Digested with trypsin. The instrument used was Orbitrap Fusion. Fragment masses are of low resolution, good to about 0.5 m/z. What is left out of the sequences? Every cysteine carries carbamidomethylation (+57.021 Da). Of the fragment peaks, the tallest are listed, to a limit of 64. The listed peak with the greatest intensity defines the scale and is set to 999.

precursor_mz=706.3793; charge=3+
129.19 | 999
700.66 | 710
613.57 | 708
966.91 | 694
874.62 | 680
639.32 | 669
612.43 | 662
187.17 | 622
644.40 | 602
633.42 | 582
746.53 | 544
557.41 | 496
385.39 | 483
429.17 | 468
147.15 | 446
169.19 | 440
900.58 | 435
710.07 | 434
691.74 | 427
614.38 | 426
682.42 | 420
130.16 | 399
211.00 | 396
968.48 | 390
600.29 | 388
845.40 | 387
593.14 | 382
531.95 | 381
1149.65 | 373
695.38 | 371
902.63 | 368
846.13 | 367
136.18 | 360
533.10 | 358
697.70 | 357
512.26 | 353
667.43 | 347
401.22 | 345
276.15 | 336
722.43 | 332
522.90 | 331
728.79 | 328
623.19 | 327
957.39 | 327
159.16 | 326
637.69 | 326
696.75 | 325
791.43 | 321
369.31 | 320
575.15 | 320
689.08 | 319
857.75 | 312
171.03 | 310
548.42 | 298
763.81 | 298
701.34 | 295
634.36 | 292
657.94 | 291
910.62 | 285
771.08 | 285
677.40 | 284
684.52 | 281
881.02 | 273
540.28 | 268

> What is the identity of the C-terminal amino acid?
Arginine, R.

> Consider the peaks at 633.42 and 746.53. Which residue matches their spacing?
The residue matching the gap of 113.11 is leucine or isoleucine (L/I), residue mass 113.08.

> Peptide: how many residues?
Residues: 18.

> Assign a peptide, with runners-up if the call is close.
- GQKDNRPGDKFQLTFPLR | very strong

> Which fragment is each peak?
parent-H2O^3 (700.66); y16^2 (966.91); y7 (874.62); y5 (633.42); y6 (746.53); y3 (385.39); b4 (429.17); y12^2 (710.07); b9 (968.48); y14^2 (845.40); y9 (1149.65); y15^2 (902.63); y12-NH3^2 or y12-H2O^2 (701.34); y5 iso1 (634.36); b12-H2O^2 (677.40)

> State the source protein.
Neuronal pentraxin-1 (NPTX1, Q15818), residues 218 to 235.